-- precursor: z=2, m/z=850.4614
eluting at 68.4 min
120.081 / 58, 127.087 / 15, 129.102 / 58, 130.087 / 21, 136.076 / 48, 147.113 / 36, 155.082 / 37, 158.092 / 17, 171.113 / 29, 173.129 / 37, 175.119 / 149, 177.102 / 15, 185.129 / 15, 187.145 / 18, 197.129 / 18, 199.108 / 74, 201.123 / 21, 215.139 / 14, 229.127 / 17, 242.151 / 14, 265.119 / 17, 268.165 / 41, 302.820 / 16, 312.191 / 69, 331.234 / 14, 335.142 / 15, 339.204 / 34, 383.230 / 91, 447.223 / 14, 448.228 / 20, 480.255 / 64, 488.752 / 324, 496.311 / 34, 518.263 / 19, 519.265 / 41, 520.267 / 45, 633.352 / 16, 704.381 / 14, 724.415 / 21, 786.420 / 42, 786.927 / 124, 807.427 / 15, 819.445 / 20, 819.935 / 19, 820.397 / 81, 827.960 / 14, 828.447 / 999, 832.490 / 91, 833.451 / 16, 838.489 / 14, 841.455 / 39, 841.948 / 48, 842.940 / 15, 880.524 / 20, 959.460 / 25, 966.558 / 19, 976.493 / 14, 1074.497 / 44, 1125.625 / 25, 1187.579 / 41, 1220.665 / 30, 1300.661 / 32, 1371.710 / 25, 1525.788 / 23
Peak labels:
* 175.119 = y1
* 480.255 = y4
* 820.397 = y7
* 976.493 = y8
* 488.752 = y8++
* 786.927 = y14++
* 199.108 = b2
* 312.191 = b3
* 383.230 = b4
* 496.311 = b5
* 724.415 = b7
* 880.524 = b8
* 1220.665 = b11
* 1525.788 = b14
* 158.092 = y1-NH3
* 229.127 = y2-NH3
* 959.460 = y8-NH3
* 1074.497 = y9-NH3
* 1187.579 = y10-NH3
* 1300.661 = y11-NH3
* 1371.710 = y12-NH3
* 171.113 = a2
* 841.455 = parent-H2O++
* 841.948 = parent-NH3++
* 185.129 = int. AL
* 136.076 = immonium Y
Possible identities:
#1 (+26.02)-TALALLDRPNEYAAR (confidence 85%)
#2 none of these (confidence 15%)
Calculated monoisotopic mass: 1698.9053 Da
Precursor mass error: +1.7 ppm
Matched intensity: 43%
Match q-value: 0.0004
Protein: Annexin A13 (Anxa13, Q99JG3)
Organism: Mus musculus
Residues whose order the peaks leave open: L6-D7, P9-E11, Y12-A14

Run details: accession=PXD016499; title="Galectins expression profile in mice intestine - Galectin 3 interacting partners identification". The origin of the sample is Mus musculus. Sample details: strain: C57BL/6; material: jejunum enterocytes. Digestion protease: trypsin. The experiment used HCD for fragmentation.